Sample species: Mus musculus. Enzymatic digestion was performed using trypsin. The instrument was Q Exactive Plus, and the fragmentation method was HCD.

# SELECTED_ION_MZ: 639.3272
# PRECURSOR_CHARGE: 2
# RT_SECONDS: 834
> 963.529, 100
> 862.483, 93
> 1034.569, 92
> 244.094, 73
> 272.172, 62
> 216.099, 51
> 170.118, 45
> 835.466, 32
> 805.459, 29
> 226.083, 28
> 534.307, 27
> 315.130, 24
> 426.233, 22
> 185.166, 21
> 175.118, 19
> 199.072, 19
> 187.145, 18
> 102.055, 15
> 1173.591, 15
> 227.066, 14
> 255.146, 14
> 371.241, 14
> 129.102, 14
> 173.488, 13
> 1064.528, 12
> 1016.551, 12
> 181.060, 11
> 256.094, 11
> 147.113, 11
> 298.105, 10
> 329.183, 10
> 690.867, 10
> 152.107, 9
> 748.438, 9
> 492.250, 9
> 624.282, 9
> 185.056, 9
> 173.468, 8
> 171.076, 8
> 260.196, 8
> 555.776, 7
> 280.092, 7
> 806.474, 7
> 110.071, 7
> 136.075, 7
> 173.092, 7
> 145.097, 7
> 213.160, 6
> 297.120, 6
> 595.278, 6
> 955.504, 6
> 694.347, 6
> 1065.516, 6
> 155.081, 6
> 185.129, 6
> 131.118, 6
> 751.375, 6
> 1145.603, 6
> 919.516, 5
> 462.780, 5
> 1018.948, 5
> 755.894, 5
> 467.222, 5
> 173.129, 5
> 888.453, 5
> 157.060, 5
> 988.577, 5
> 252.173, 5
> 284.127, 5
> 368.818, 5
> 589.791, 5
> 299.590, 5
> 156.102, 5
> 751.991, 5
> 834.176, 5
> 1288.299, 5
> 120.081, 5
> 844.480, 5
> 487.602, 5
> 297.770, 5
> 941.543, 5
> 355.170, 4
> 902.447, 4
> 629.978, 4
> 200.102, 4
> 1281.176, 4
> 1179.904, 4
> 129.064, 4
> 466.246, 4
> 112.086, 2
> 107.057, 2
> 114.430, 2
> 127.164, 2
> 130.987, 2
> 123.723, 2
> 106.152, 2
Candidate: NEATGGK[+86.0368]YVPR [90%]
Chemical formula: C55H88N16O19; Mass error: -1.0 ppm; Backbone bonds with an ion: 9 of 10; Neutral mass: 1276.640 Da; Peptide ends: one end was not made by the enzyme; Order not fixed by the main ion series: N1-E2
Fragment matches: 102.055 (immonium E), 112.086 (immonium R-17), 136.075 (immonium Y), 145.097 (int AT-28), 155.081 (int AT-18), 173.092 (int AT), 175.118 (y1), 216.099 (a2), 226.083 (b2-18), 227.066 (b2-17), 244.094 (b2), 255.146 (y2-17), 272.172 (y2), 297.120 (b3-18), 298.105 (b3-17), 315.130 (b3), 329.183 (int GGK[+86.0368]), 371.241 (y3), 492.250 (int GGK[+86.0368]Y), 534.307 (y4), 748.438 (y5), 805.459 (y6), 862.483 (y7), 963.529 (y8), 1016.551 (y9-18), 1034.569 (y9), 1145.603 (y10-18)